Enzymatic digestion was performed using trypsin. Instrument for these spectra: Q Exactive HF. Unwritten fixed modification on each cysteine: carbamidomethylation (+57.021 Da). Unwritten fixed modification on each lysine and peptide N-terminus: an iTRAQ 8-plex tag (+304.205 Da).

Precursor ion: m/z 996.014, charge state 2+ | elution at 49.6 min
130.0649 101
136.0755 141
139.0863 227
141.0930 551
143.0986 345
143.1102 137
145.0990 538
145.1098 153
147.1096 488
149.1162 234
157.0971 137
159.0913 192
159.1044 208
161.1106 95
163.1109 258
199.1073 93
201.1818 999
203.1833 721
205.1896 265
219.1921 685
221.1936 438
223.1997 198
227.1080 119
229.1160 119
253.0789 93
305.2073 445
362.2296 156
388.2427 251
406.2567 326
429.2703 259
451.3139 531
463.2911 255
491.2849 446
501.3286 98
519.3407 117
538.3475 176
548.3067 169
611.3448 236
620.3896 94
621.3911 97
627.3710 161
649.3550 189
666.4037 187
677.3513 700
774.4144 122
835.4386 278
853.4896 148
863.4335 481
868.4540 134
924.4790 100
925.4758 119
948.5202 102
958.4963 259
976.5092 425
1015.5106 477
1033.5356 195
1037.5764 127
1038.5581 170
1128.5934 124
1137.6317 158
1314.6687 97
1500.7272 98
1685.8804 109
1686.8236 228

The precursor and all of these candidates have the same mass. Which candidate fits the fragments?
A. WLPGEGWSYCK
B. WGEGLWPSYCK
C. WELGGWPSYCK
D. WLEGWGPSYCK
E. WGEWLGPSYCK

Choose E, WGEWLGPSYCK. The matched b and y ions number 5 for A, 10 for B, 7 for C, 9 for D and 14 for E.

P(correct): 99%
Fragment matches:
- 136.0755: imm. Y
- 159.0913: imm. W
- 451.3139: y1
- 463.2911: a1
- 491.2849: b1
- 548.3067: b2
- 611.3448: y2
- 649.3550: a3
- 677.3513: b3
- 774.4144: y3
- 835.4386: a4
- 863.4335: b4
- 948.5202: a5
- 958.4963: y5
- 976.5092: b5
- 1015.5106: y6
- 1033.5356: b6
- 1128.5934: y7
- 1314.6687: y8
- 1500.7272: y10